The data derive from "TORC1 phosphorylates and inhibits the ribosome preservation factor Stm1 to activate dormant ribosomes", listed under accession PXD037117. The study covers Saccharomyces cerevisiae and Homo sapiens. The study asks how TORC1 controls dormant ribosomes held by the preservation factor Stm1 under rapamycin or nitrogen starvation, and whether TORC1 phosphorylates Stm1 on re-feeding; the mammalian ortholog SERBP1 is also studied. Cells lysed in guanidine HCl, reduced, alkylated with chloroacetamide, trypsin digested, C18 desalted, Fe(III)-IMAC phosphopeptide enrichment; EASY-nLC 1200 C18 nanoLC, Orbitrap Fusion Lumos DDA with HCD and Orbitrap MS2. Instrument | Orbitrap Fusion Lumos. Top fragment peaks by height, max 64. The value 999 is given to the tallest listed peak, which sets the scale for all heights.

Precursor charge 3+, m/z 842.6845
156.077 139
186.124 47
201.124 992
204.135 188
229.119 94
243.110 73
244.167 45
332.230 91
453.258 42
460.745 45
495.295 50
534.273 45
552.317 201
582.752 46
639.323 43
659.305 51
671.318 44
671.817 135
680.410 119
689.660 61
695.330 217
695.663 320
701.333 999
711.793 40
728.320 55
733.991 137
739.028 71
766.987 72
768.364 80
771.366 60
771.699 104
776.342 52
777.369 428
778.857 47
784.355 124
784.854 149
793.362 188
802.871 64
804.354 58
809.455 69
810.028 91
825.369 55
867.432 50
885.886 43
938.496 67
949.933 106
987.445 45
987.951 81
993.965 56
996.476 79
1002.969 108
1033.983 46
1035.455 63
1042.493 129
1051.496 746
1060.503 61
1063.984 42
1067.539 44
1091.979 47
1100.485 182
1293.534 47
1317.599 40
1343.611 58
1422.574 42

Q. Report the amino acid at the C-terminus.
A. Lysine [K].

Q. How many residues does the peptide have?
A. Its length is 21 residues.

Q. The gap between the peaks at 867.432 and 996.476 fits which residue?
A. With a residue mass of 129.043, glutamate (E) matches the gap of 129.044.

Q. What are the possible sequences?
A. DLPAQRGEES[Phospho]S[Phospho]EEEEKGYKGK
Estimated confidence: firm, 99%

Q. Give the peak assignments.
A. 201.124 [a2], 552.317 [y5], 204.135 [y2], 1100.485 [y19-H3PO4 2+], 680.410 [y6], 229.119 [b2], 810.028 [precursor-H3PO4 3+], 332.230 [y3], 996.476 [b9], 809.455 [y7], 938.496 [y8], 804.354 [y20 3+], 867.432 [b8], 495.295 [y4], 186.124 [y2-H2O], 534.273 [y9 2+], 460.745 [y8-H2O 2+], 1067.539 [y9], 639.323 [internal PAQRGE], 453.258 [internal PAQR]